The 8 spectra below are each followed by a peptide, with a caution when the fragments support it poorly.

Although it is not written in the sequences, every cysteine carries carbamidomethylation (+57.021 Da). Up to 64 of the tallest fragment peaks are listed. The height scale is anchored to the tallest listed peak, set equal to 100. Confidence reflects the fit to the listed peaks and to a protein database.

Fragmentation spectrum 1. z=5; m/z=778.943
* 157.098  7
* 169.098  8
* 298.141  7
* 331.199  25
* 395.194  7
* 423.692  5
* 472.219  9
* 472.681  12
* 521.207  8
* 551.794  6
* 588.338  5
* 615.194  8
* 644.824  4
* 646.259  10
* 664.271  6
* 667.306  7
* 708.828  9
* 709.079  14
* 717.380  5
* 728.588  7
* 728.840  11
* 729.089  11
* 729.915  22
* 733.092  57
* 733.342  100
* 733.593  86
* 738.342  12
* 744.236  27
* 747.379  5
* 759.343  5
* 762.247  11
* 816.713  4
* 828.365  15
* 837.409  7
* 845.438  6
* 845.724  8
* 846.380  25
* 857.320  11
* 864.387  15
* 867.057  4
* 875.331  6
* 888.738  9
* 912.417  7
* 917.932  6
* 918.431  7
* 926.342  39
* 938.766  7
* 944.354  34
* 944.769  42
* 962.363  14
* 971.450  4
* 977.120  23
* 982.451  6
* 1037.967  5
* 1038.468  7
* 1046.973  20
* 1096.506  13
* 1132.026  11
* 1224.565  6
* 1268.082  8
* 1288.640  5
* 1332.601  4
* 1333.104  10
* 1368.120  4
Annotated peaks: y3 (331.199) | y5 (588.338) | y6 (717.380) | y7 (845.438) | y9++ (551.794) | y11 (1288.640) | y11++ (644.824) | y15++ (917.932) | y16++ (982.451) | y17++ (1046.973) | y18++ (1096.506) | y19++ (1132.026) | y21++ (1224.565) | y21+++ (816.713) | y22++ (1268.082) | y22+++ (845.724) | y23++ (1332.601) | y23+++ (888.738) | y24++ (1368.120) | y24+++ (912.417) | y25+++ (944.769) | y26+++ (977.120) | b6 (762.247) | b7 (875.331) | b8 (962.363) | y3-H2O++ (157.098) | y17-H2O++ (1037.967) | y17-NH3++ (1038.468) | b5-H2O (615.194) | b6-H3PO4 (664.271) | b6-H2O (744.236) | b7-H2O (857.320) | b8-H3PO4 (864.387) | b8-H2O (944.354) | b8-H2O++ (472.681) | b9-H2O++ (521.207) | precursor-H3PO4^5 (759.343) | int(PA) (169.098) | int(PAE) (298.141) | int(PPAE) (395.194) | y15++ isotope (918.431) | y23++ isotope (1333.104)
Suggested sequence: EQS[+79.9663]HAEISPPAESGQAVEECKEEGEEKQEKEPSK
Posterior probability: 0.99
Theoretical neutral mass: 3889.6837 Da | Explained intensity: 49%

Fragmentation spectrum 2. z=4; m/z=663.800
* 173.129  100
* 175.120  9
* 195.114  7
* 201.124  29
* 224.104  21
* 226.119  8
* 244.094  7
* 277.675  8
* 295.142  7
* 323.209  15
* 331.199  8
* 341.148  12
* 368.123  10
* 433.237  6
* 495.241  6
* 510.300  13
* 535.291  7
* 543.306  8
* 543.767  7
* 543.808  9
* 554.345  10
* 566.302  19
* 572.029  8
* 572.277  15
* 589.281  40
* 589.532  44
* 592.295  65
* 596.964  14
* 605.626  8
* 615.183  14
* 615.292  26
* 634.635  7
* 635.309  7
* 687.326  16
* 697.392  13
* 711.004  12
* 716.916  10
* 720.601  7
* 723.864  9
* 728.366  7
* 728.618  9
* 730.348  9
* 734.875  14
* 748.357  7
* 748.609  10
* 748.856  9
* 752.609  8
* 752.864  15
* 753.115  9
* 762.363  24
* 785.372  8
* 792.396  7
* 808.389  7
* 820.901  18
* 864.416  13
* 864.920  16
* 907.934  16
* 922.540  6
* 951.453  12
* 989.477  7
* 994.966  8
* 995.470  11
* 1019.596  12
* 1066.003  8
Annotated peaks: y1 (175.120) | y5 (554.345) | y5++ (277.675) | y14++ (734.875) | y15++ (792.396) | y16++ (820.901) | y17++ (864.416) | y18++ (907.934) | y18+++ (605.626) | y19++ (951.453) | y19+++ (634.635) | y20++ (994.966) | y21+++ (687.326) | y22++ (1066.003) | y22+++ (711.004) | y24+++ (762.363) | y24++++ (572.029) | b2 (201.124) | b3 (368.123) | a2 (173.129) | int(PGA) (226.119) | y24++++ isotope (572.277) | y17++ isotope (864.920) | y20++ isotope (995.470)
Suggested sequence: SLS[+79.9663]PGAASSSSGDGDGKEGLEEPKGPR
Posterior probability: 0.95
Theoretical neutral mass: 2651.1712 Da | Explained intensity: 43%

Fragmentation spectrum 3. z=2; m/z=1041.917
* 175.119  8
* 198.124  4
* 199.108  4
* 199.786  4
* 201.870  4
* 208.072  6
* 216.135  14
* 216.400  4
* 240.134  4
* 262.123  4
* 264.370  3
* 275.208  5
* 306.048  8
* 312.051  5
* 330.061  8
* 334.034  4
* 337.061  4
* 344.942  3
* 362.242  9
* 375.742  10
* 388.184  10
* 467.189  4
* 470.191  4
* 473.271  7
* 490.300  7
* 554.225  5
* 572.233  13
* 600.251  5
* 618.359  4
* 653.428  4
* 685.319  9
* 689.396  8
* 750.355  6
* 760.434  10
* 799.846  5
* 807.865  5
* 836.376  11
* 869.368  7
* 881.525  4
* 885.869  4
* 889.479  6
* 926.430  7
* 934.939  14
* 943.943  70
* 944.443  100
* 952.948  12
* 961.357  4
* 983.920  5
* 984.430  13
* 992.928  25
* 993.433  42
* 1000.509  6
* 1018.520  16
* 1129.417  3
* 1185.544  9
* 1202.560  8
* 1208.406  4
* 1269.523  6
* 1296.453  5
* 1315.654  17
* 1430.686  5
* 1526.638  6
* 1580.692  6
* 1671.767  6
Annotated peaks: y2 (275.208) | y3 (362.242) | y4 (490.300) | y5 (618.359) | y6 (689.396) | y7 (760.434) | y8 (889.479) | y9 (1018.520) | b2 (216.135) | b4 (388.184) | y4-NH3 (473.271) | y9-H2O (1000.509) | y11-H3PO4 (1202.560) | y12-H3PO4 (1315.654) | y13-H3PO4 (1430.686) | b2-H2O (198.124) | b2-NH3 (199.108) | b6-H3PO4 (572.233) | b7-H3PO4 (685.319) | precursor-H3PO4++ (992.928) | precursor-H3PO4++ isotope (993.433)
Suggested sequence: SKGDS[+79.9663]DIS[+79.9663]DEEAAQQSKK
Posterior probability: 0.98
Theoretical neutral mass: 2081.8192 Da | Explained intensity: 36%

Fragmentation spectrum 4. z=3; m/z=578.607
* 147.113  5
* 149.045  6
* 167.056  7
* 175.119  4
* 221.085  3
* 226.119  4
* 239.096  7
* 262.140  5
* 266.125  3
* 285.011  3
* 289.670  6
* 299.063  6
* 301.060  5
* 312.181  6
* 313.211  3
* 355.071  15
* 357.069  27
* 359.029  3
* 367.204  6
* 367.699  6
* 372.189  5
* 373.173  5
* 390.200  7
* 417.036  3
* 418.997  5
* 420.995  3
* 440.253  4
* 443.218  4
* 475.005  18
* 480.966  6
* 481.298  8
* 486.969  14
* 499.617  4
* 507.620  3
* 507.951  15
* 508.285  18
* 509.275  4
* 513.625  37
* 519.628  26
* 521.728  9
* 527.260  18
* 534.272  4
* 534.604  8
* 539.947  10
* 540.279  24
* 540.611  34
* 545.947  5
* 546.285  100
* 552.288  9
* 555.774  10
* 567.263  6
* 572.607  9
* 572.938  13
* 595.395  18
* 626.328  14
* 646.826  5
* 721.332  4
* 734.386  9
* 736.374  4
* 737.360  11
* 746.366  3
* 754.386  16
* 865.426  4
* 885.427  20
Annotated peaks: y1 (147.113) | y2 (262.140) | y3 (390.200) | y4 (527.260) | y5 (626.328) | y6 (754.386) | y7 (885.427) | y7++ (443.218) | y9++ (555.774) | b6 (721.332) | y3-H2O (372.189) | y3-NH3 (373.173) | y6-H2O (736.374) | y6-NH3 (737.360) | y11-H3PO4++ (646.826) | b4-NH3 (440.253) | b6-H3PO4++ (312.181) | precursor-H3PO4+++ (545.947) | precursor-H2O+++ (572.607) | precursor-NH3+++ (572.938)
Suggested sequence: QSKLS[+79.9663]PQMQVHQDK
Posterior probability: 0.99
Theoretical neutral mass: 1732.7968 Da | Explained intensity: 25%

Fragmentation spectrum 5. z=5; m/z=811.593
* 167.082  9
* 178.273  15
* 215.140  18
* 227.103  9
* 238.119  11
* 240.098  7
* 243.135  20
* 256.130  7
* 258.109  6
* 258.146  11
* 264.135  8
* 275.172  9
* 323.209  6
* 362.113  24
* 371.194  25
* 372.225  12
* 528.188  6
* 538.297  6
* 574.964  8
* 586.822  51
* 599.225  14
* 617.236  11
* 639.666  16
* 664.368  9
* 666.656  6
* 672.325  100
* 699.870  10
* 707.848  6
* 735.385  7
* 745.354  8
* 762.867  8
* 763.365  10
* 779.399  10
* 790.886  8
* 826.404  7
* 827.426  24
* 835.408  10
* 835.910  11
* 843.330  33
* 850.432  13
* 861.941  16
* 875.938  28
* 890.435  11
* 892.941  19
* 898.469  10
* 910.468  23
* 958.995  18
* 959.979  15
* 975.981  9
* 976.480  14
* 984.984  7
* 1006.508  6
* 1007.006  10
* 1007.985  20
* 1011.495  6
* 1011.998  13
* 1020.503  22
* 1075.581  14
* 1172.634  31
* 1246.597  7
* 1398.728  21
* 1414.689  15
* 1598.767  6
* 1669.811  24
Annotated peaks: no assignments
Suggested sequence: none found

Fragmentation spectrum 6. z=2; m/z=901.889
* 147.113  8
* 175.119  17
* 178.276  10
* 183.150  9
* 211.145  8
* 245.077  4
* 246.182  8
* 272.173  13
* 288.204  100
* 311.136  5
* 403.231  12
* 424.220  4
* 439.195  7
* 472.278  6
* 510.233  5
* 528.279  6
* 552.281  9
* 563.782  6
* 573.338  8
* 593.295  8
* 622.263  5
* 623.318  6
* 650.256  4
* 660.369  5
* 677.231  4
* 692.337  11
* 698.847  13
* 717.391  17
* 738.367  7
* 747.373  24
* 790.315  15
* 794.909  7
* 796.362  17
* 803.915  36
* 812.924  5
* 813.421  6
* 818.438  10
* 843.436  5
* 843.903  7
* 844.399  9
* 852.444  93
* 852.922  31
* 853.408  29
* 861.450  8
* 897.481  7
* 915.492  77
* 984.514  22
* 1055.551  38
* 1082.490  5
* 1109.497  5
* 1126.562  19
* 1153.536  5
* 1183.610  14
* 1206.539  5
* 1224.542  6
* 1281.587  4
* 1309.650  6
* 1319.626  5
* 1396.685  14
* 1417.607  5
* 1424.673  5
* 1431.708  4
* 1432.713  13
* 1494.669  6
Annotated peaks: y1 (175.119) | y2 (288.204) | y3 (403.231) | y5 (573.338) | y6 (660.369) | y7 (717.391) | y8 (818.438) | y9 (915.492) | y10 (1082.490) | y11 (1153.536) | y13 (1281.587) | b2 (211.145) | b7 (650.256) | y9-H2O (897.481) | y10-H3PO4 (984.514) | y11-H3PO4 (1055.551) | y11-H3PO4++ (528.279) | y13-H3PO4 (1183.610) | y16-H3PO4 (1494.669) | y17-H3PO4++ (796.362) | b5-H3PO4 (424.220) | b7-H3PO4 (552.281) | b8-H3PO4 (623.318) | b9-H3PO4 (790.315) | b16-H3PO4 (1417.607) | a2 (183.150) | a7 (622.263)
Suggested sequence: LPS[+79.9663]GSGAAS[+79.9663]PTGSAVDIR
Posterior probability: 0.70
Alternatives: LPSGS[+79.9663]GAAS[+79.9663]PTGSAVDIR 0.25
The peaks do not settle the modification site.

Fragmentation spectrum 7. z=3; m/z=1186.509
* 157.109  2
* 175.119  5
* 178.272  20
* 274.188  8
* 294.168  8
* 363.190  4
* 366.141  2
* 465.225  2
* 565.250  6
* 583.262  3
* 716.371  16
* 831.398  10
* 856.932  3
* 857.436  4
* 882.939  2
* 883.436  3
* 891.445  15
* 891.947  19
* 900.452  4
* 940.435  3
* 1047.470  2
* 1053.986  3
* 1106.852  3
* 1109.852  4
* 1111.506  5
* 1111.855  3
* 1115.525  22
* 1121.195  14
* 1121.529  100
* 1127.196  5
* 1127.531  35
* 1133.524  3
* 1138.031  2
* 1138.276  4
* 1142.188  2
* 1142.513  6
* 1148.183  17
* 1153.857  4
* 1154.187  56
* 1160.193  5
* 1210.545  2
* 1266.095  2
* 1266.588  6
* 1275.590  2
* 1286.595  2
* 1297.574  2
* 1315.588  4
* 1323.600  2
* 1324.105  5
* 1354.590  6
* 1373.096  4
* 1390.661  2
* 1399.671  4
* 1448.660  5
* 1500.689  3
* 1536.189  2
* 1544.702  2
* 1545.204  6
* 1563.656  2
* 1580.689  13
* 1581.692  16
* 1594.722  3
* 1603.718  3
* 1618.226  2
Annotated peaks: no assignments
Suggested sequence: not identified

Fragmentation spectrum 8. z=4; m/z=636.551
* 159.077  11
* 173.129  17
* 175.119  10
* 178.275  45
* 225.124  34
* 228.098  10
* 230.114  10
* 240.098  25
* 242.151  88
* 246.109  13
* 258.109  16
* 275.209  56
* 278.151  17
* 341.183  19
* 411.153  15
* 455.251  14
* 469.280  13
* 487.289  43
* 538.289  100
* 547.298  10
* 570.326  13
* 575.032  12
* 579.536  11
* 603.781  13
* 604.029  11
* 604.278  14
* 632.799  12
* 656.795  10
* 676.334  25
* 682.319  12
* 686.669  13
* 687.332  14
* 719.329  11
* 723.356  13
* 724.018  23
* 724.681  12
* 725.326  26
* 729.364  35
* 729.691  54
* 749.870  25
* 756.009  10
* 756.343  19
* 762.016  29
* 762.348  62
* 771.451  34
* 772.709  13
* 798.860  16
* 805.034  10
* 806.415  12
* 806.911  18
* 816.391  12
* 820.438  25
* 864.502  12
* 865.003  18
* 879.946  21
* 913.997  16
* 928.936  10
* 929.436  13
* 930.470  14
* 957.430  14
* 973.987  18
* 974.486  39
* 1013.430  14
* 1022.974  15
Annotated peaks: y2 (275.209) | y4 (487.289) | y8 (1013.430) | y11++ (656.795) | y12++ (725.326) | y13++ (798.860) | y15++ (928.936) | y17++ (1022.974) | y17+++ (682.319) | b2 (242.151) | b6 (687.332) | y4-H2O (469.280) | y5-H3PO4 (570.326) | y12-H3PO4++ (676.334) | y13-H3PO4++ (749.870) | y14-H3PO4++ (806.415) | y15-H3PO4++ (879.946) | y17-H3PO4++ (973.987) | b2-NH3 (225.124) | int(PDK) (341.183) | y14-H3PO4++ isotope (806.911) | y15++ isotope (929.436) | y17-H3PO4++ isotope (974.486)
Suggested sequence: LQQESTFLFHGNKTEDT[+79.9663]PDKK
Posterior probability: 0.85
Alternatives: LQQESTFLFHGNKT[+79.9663]EDTPDKK 0.15
The peaks do not settle the modification site.
Theoretical neutral mass: 2542.1741 Da | Explained intensity: 40%

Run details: Organisms in this study: Saccharomyces cerevisiae and Homo sapiens. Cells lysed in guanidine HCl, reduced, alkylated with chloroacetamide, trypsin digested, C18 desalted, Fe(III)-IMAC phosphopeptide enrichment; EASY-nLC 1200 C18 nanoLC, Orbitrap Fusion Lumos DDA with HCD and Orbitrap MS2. Which instrument? Orbitrap Fusion Lumos.